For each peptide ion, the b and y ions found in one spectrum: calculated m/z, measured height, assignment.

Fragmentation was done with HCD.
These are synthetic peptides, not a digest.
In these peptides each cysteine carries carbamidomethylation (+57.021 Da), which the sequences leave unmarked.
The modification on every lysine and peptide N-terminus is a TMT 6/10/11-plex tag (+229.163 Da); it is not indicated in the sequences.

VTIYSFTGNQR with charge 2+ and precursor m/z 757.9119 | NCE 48
175.12 929 y1
303.18 160 y2
329.24 959 b1
417.22 40 y3
430.29 999 b2
474.24 150 y4
543.37 500 b3
575.29 50 y5
706.43 220 b4
793.47 100 b5
809.39 40 y7

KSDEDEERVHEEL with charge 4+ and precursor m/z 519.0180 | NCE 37
132.10 180 y1
261.14 10 y2
294.22 20 b1 2+
337.73 10 b2 2+
395.25 250 b3 2+
456.23 30 y7 2+
459.77 70 b4 2+
483.25 460 b8 3+
516.28 190 b9 3+
517.28 420 b5 2+
527.25 10 y4
561.96 999 b10 3+
581.80 190 b6 2+
604.98 350 b11 3+
646.32 70 b7 2+
647.99 160 b12 3+
724.38 20 b8 2+
773.91 10 b9 2+

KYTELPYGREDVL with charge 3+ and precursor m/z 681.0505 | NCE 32
132.10 51 y1
231.17 38 y2
294.22 102 b1 2+
375.75 102 b2 2+
426.27 154 b3 2+
474.74 128 y8 2+
475.24 51 y4
490.79 999 b4 2+
547.34 717 b5 2+
587.43 38 b1
595.86 64 b6 2+
677.39 167 b7 2+
688.36 77 y6
705.91 90 b8 2+
851.43 102 y7
905.99 51 b11 2+
948.48 500 y8
955.52 26 b12 2+
980.58 64 b4
1061.56 115 y9
1093.67 51 b5
1190.61 51 y10
1291.65 38 y11
1454.72 26 y12

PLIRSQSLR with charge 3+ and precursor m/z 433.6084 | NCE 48
175.12 999 y1
288.20 100 y2
327.22 70 b1
355.25 90 b4 2+
375.24 130 y3
398.77 40 b5 2+
430.26 30 y7 2+
440.31 669 b2
462.80 40 b6 2+
486.80 20 y8 2+
503.29 80 y4
553.39 110 b3
590.33 210 y5

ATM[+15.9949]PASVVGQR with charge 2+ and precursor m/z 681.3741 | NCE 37
175.12 465 y1
301.21 511 b1
303.18 35 y2
360.20 93 y3
402.26 453 b2
459.27 70 y4
549.29 232 b3
558.34 105 y5
645.37 128 y6
716.40 81 y7
717.38 58 b5
804.41 163 b6
813.46 999 y8
903.48 116 b7
960.49 23 y9
1002.55 46 b8
1059.57 35 b9
1061.54 46 y10

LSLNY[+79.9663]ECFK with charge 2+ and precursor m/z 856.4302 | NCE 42
343.25 999 b1
376.28 729 y1
430.29 899 b2
523.34 350 y2
543.37 270 b3
657.41 440 b4
683.37 370 y3
812.42 170 y4
900.44 80 b5
1029.49 110 b6
1055.45 70 y5
1169.49 30 y6
1189.52 30 b7
1282.57 30 y7
1369.61 30 y8

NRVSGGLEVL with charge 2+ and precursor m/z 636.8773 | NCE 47
132.10 402 y1
231.17 234 y2
344.21 272 b1
372.22 117 b5 2+
400.73 999 b6 2+
457.27 480 b7 2+
500.31 272 b2
521.80 714 b8 2+
599.38 26 b3
686.41 39 b4
743.44 91 b5
800.46 480 b6
913.54 208 b7
929.54 13 y9
1042.58 208 b8

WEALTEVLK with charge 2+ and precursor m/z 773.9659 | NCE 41
376.28 849 y1
416.25 549 b1
489.36 529 y2
545.29 999 b2
588.43 300 y3
616.33 769 b3
717.47 160 y4
729.41 410 b4
818.52 240 y5
830.46 240 b5
931.60 90 y6
959.50 400 b6
1002.64 100 y7
1058.57 160 b7
1131.68 80 y8
1171.66 50 b8

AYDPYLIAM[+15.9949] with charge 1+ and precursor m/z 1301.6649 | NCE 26
301.21 30 b1
464.27 60 b2
579.30 999 b3
676.35 20 b4
723.37 80 y6
838.40 10 y7
839.41 170 b5
952.50 460 b6
1065.58 559 b7
1136.62 290 b8

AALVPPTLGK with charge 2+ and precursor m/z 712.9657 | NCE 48
301.21 390 b1
372.24 999 b2
376.28 80 y1
421.27 10 y6 2+
433.30 170 y2
485.33 519 b3
546.38 80 y3
584.40 70 b4
647.43 50 y4
744.48 100 y5
841.53 110 y6

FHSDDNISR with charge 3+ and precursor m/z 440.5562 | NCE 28
175.12 219 y1
257.65 999 b2 2+
262.15 342 y2
301.17 452 b3 2+
358.68 671 b4 2+
375.24 329 y3
377.24 506 b1
403.69 55 y7 2+
416.20 575 b5 2+
473.22 410 b6 2+
489.28 410 y4
514.30 534 b2
529.76 41 b7 2+
573.27 55 b8 2+
604.30 520 y5
716.36 41 b4
719.33 370 y6
806.36 410 y7
831.38 41 b5
945.43 41 b6

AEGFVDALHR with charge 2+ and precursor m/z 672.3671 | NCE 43
175.12 999 y1
301.21 509 b1
312.18 170 y2
425.26 40 y3
430.25 260 b2
487.27 230 b3
496.30 879 y4
634.34 380 b4
733.41 120 b5
848.44 919 b6
914.48 130 y8
919.47 260 b7
1032.56 80 b8
1043.53 60 y9

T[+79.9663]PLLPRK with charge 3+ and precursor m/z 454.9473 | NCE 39
315.22 220 y3 2+
371.76 230 y4 2+
376.28 250 y1
411.18 280 b1
476.83 999 y6 2+
494.28 20 b6 2+
508.24 30 b2
621.32 100 b3
629.43 40 y3
734.41 20 b4
742.51 20 y4

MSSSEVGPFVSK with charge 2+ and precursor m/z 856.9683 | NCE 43
361.21 609 b1
376.28 480 y1
448.24 360 b2
463.31 769 y2
535.27 280 b3
562.38 270 y3
622.31 350 b4
709.44 50 y4
751.35 999 b5
806.50 210 y5
850.42 300 b6
863.52 340 y6
907.44 310 b7
962.59 90 y7
1004.49 20 b8
1091.63 20 y8
1151.56 80 b9
1178.66 10 y9
1250.63 30 b10
1265.69 20 y10
1337.66 10 b11
1352.73 20 y11